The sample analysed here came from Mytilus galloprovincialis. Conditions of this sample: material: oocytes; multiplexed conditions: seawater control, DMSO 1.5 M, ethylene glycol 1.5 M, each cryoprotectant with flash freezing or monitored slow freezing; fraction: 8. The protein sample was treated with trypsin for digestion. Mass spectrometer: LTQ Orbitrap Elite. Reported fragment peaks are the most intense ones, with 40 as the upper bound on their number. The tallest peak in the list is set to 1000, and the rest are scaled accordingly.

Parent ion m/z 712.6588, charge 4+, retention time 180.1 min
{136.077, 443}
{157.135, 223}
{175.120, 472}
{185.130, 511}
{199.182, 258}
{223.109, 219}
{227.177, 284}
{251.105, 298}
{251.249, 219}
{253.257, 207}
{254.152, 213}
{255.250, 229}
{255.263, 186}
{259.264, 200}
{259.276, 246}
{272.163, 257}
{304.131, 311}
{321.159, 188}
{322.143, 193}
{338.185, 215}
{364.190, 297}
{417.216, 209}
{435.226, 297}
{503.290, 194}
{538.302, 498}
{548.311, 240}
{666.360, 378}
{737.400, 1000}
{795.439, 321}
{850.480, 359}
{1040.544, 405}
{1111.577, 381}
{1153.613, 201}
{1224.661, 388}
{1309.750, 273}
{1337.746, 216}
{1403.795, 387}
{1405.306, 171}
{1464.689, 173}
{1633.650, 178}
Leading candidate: IASYLLIAGTSPTRPTLELIAQSLYR
Confidence: 90%
Formula: C130H215N33O38
Calculated monoisotopic mass: 2846.5906 Da
Cleavages seen: 11 of 25
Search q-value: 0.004
Organism: Mytilus galloprovincialis
Annotated peaks: [(136.077, "immonium Y"), (157.135, "a2"), (175.120, "y1"), (185.130, "b2"), (199.182, "int LL-CO"), (223.109, "int SY-CO"), (227.177, "int LL"), (251.105, "int SY"), (254.152, "b3-H2O"), (272.163, "b3"), (304.131, "int ASY-H2O"), (321.159, "y2-NH3"), (322.143, "int ASY"), (338.185, "y2"), (364.190, "int SYL"), (417.216, "b4-H2O"), (435.226, "b4"), (538.302, "y4"), (548.311, "b5"), (666.360, "y5"), (737.400, "y6"), (850.480, "y7"), (1403.795, "y12")]